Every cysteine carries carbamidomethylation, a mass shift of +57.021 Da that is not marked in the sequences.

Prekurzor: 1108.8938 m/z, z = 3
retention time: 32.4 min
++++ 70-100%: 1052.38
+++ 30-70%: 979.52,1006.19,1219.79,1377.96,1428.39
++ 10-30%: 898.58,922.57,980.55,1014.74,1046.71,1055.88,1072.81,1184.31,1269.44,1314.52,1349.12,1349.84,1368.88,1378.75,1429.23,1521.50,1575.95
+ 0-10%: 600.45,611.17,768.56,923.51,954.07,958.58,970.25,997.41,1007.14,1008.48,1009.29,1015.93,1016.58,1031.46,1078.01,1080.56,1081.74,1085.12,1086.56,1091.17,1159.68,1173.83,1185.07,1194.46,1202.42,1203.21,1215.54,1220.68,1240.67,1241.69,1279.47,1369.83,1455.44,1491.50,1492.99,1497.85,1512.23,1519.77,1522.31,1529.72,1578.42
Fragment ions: y6 = 600.45 | y8 = 768.56 | y18++ = 898.58 | y10 = 922.57 | y10 isotope = 923.51 | b10 = 958.58 | y11 = 979.52 | y11 isotope = 980.55 | y20++ = 1006.19 | y30+++ = 1014.74 | y31+++ = 1052.38 | y21++ = 1055.88 | y12 = 1080.56 | b11 = 1086.56 | b22++ = 1173.83 | y23++ = 1184.31 | b23++ = 1202.42 | b12 = 1215.54 | y24++ = 1219.79 | y13 = 1240.67 | y13 isotope = 1241.69 | y25++ = 1269.44 | b13 = 1314.52 | y26++ = 1349.12 | y14 or y27-H2O++ = 1368.88 | y27++ = 1377.96 | y28++ = 1428.39 | b29++ = 1455.44 | y29++ = 1492.99 | y15 = 1497.85 | y30-H2O++ = 1512.23 | y30++ = 1521.50 | b15 = 1529.72 | b32++ = 1575.95
Ranking:
1. AVIGETGCVAQEVSQGKLEQCTGPGPAALAGIR, 0.99
Modified residues: only the fixed ones
Theoretical neutral mass: 3323.6602 Da
Precursor error: -0.2 ppm
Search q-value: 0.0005
Protein: Zinc metalloprotease Rip1 (rip1, P9WHS3)
Observed mass: 3323.660 Da
Stretches of unproven order: A1-V2, S14-Q15, G16-L18, E19-Q20, P24-G25, P26-A27, A28-L29, A30-I32

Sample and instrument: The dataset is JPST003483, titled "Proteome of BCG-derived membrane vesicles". Sample source (organism): Mycobacterium tuberculosis variant bovis BCG. Sample conditions: strain: BCG; material: membrane vesicles; extract: SDS-PAGE in-gel tryptic digest. Digestion was done with trypsin. The instrument used was LTQ Orbitrap Velos Pro. MS2 resolution: low (0.5 m/z tolerance).